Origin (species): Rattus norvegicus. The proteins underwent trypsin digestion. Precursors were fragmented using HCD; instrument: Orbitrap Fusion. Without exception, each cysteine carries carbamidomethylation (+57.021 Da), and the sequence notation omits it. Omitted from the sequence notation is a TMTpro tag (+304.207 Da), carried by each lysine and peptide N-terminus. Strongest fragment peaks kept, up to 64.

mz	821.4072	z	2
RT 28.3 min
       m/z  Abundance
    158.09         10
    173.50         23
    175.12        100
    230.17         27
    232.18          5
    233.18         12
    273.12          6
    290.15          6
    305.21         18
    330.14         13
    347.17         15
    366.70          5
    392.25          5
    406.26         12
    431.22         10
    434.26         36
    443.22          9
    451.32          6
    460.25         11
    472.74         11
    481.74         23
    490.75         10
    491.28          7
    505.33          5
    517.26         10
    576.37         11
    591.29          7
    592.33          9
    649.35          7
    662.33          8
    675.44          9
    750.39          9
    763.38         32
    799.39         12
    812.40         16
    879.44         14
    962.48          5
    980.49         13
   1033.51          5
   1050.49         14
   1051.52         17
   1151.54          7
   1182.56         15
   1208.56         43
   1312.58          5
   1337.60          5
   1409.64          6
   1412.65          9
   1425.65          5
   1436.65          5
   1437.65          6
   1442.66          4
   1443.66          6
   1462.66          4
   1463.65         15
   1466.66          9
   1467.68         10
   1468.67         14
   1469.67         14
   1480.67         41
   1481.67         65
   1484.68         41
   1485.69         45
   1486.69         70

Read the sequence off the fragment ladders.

The precursor's neutral mass is 1640.800 Da, given m/z 821.4072 and charge 2+.

y ladder from the C-terminus, baseline water + proton = 19.018:
y1 175.12: +156.10 = R
y2 290.15: +115.03 = D
y3 347.17: +57.02 = G
y4 460.25: +113.08 = L/I
y5 591.29: +131.04 = M
y6 662.33: +71.04 = A
y7 763.38: +101.05 = T
y ion 1050.49: +287.11 = a gap (could be T + W, in either order)
y ion 1151.54: +101.05 = T
y ion 1208.56: +57.02 = G
From the last y ion up to MH+: 433.25 = E with the terminal +304.21

Series: b; read from: N-terminus; start: a proton (1.007):
b1 434.26: +433.25 = E with the terminal +304.21
b2 491.28: +57.02 = G
b3 592.33: +101.05 = T
b4 649.35: +57.02 = G
b5 750.39: +101.04 = T
b6 879.44: +129.05 = E
b7 980.49: +101.05 = T
b8 1051.52: +71.03 = A
b9 1182.56: +131.04 = M

Sequence matched: EGTGTETAMIGDR (theoretical mass 1640.800 Da). The masses do not tell L from I, so that choice is not read from the ladders.

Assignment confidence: 99%
Fragment annotation:
| m/z | ion |
|---|---|
| 158.09 | y1-NH3 |
| 175.12 | y1 |
| 273.12 | y2-NH3 |
| 290.15 | y2 |
| 305.21 | whole tag |
| 330.14 | y3-NH3 |
| 347.17 | y3 |
| 406.26 | a1 |
| 434.26 | b1 |
| 443.22 | y4-NH3 |
| 460.25 | y4 |
| 491.28 | b2 |
| 591.29 | y5 |
| 592.33 | b3 |
| 649.35 | b4 |
| 662.33 | y6 |
| 750.39 | b5 |
| 763.38 | y7 |
| 812.40 | parent-H2O++ |
| 879.44 | b6 |
| 962.48 | b7-H2O |
| 980.49 | b7 |
| 1033.51 | b8-H2O |
| 1050.49 | y10 |
| 1051.52 | b8 |
| 1151.54 | y11 |
| 1182.56 | b9 |
| 1208.56 | y12 |